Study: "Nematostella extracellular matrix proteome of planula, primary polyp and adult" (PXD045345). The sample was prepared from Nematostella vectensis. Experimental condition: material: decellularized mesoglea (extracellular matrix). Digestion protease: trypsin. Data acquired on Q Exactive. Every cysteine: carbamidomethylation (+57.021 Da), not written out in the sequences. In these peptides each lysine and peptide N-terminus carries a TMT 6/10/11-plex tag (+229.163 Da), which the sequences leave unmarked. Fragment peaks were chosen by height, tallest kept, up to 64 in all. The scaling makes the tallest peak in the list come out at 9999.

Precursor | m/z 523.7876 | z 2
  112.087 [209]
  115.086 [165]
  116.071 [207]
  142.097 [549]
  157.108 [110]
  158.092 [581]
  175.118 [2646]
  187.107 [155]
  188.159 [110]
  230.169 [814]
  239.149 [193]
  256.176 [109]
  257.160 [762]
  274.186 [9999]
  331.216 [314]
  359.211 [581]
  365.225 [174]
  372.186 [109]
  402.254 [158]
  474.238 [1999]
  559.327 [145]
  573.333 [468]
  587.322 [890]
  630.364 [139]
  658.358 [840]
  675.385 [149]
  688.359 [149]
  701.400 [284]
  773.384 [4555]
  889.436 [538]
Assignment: EDLADVR
Estimated probability: 99%
Next best: none close
PTMs: only the fixed ones
Explained intensity: 90%
Protein match: 60S acidic ribosomal protein P0 (NEMVEDRAFT_v1g237425, A7SQ36)
Precursor neutral mass: 1045.561 Da
Annotation:
m/z 175.12: y1+
m/z 274.19: y2+
m/z 573.33: y5+
m/z 688.36: y6+
m/z 359.21: b1+
m/z 474.24: b2+
m/z 587.32: b3+
m/z 658.36: b4+
m/z 773.38: b5+
m/z 157.11: y1-H2O+
m/z 158.09: y1-NH3+
m/z 256.18: y2-H2O+
m/z 257.16: y2-NH3+
m/z 372.19: y3-NH3+
m/z 331.22: a1+
m/z 559.33: a3+
m/z 630.36: a4+
m/z 112.09: R-NH3 immonium
m/z 230.17: whole tag